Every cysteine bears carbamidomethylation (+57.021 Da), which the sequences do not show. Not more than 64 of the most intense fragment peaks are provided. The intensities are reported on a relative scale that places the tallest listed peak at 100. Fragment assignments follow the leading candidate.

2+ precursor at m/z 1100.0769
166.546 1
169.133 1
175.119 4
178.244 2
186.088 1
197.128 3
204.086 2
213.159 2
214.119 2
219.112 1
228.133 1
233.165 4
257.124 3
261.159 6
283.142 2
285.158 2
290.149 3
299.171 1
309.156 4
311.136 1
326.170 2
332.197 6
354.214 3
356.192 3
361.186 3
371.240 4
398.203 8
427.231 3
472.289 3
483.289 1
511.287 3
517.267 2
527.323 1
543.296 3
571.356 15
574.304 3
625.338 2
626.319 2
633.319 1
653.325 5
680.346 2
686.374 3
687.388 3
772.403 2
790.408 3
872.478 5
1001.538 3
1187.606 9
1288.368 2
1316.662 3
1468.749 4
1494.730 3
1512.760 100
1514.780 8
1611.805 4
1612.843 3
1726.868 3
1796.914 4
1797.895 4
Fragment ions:
175.119 → y1 +R
371.240 → y3 +PV
472.289 → y4 +T
571.356 → y5 +V
686.374 → y6 +D
872.478 → y8 +SV
1001.538 → y9 +E
1187.606 → y10 +W
1316.662 → y11 +E
1512.760 → y13 +PV
1796.914 → y16 +ANV
261.159 → b2 +IF
332.197 → b3 +A
687.388 → b7
354.214 → y3-NH3
233.165 → a2
169.133 → internal-VP-CO
186.088 → internal-AN
197.128 → internal-VP
214.119 → internal-NV
219.112 → internal-FA
257.124 → internal-AAN
285.158 → internal-ANV
290.149 → internal-FAA
326.170 → internal-PVE
356.192 → internal-AANV
361.186 → internal-FAAA
Leading candidate: IFAAANVPVEWESVDVTPVR, secure
PTMs: none; Explained intensity: 69%; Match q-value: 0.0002; Residues whose order the peaks leave open: I1-F2, A5-V7, P8-V9, S13-V14, P18-V19

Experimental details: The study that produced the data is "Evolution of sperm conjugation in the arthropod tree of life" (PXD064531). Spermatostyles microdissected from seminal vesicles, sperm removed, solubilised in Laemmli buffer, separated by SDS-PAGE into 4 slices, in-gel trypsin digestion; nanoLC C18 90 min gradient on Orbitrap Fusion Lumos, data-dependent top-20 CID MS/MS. Experimental condition: organism: Cuerna striata; material: spermatostyles (pooled from several males); extract: SDS-PAGE gel slice, in-gel tryptic digest; fraction: gel slice 3. Proteolysis: trypsin. Measured on Orbitrap Fusion Lumos.